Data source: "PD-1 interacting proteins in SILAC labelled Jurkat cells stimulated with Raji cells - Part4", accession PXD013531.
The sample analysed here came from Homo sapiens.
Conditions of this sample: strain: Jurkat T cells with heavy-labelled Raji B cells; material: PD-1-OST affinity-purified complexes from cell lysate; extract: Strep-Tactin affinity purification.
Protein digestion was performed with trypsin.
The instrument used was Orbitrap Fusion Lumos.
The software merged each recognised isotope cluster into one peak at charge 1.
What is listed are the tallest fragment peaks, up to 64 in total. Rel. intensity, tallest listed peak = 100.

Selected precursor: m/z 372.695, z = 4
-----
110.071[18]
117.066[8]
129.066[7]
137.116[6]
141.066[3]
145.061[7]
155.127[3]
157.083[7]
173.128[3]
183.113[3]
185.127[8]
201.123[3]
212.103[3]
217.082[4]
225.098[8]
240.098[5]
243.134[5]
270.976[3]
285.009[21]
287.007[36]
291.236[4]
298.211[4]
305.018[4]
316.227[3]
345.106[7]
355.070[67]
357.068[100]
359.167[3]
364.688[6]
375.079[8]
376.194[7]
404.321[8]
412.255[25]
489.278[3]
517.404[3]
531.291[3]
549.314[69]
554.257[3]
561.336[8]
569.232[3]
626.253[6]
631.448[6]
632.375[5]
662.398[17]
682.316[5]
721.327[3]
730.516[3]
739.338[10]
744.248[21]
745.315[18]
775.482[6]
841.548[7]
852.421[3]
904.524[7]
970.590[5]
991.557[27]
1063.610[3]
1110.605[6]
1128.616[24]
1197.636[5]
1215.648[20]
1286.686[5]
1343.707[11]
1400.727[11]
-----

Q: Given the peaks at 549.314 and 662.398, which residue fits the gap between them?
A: Difference 113.084, in line with leucine or isoleucine (L/I) (residue mass 113.084).

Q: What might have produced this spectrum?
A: SGGASHSELIHNLR(+10)
Certainty: secure, 99%

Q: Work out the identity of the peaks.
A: 110.071 = immonium H | 117.066 = a2 | 145.061 = b2 | 185.127 = y1 | 298.211 = y2 | 412.255 = y3 | 549.314 = y4 | 662.398 = y5 | 775.482 = y6 | 904.524 = y7 | 991.557 = y8 | 1110.605 = y9-H2O | 1128.616 = y9 | 1197.636 = y10-H2O | 1215.648 = y10 | 1286.686 = y11 | 1343.707 = y12 | 1400.727 = y13

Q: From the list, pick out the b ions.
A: b2.